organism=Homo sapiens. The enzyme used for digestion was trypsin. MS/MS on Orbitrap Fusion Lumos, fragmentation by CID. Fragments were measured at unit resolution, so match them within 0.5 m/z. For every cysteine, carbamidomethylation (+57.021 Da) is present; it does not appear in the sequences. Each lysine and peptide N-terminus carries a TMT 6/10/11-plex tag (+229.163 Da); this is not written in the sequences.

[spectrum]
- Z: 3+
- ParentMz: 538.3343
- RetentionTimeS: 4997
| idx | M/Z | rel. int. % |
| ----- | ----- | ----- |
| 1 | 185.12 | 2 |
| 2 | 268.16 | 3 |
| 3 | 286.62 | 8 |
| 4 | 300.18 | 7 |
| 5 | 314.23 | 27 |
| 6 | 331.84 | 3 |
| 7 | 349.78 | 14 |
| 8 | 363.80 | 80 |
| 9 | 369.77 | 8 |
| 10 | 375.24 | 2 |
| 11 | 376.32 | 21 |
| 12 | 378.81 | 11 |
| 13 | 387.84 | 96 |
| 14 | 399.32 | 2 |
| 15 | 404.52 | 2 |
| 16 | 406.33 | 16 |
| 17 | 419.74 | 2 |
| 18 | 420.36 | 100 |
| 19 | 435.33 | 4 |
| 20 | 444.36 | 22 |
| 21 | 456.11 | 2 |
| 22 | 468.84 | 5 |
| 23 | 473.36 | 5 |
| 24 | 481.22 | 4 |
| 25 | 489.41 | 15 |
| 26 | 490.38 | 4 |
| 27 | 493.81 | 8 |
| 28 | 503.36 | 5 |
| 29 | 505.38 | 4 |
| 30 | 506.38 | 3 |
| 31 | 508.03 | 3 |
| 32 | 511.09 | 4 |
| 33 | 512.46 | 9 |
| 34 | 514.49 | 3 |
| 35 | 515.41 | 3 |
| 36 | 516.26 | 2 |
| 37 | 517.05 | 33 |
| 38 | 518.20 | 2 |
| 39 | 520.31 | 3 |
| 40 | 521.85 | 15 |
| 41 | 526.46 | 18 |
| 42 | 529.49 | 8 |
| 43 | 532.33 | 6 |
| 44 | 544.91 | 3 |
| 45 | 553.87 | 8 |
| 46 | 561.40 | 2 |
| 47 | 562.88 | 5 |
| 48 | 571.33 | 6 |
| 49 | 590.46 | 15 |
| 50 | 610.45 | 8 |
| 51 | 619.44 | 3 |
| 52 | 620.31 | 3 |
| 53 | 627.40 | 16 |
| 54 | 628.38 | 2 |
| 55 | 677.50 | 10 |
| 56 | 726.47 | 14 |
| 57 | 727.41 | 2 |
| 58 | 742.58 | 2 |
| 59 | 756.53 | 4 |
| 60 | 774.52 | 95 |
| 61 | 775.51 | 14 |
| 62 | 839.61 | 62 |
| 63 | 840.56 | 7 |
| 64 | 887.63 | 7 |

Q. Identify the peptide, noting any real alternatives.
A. M(+15.99)LHVLPSTIK
Confidence: 99%

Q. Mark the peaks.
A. b3(2+) = 314.23 | b4(2+) = 363.80 | y1 = 376.32 | y5-H2O(2+) = 378.81 | y5(2+) = 387.84 | b5(2+) = 420.36 | y6(2+) = 444.36 | b6(2+) = 468.84 | y2 = 489.41 | y7(2+) = 493.81 | b7(2+) = 512.46 | y3 = 590.46 | b3 = 627.40 | b3 M+1 = 628.38 | y4 = 677.50 | b4 = 726.47 | b4 M+1 = 727.41 | y5-H2O = 756.53 | y5 = 774.52 | y5 M+1 = 775.51 | b5 = 839.61 | b5 M+1 = 840.56 | y6 = 887.63

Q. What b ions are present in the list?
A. b3, b4, b5, b6 and b7.

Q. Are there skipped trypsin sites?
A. Missed cleavages: none.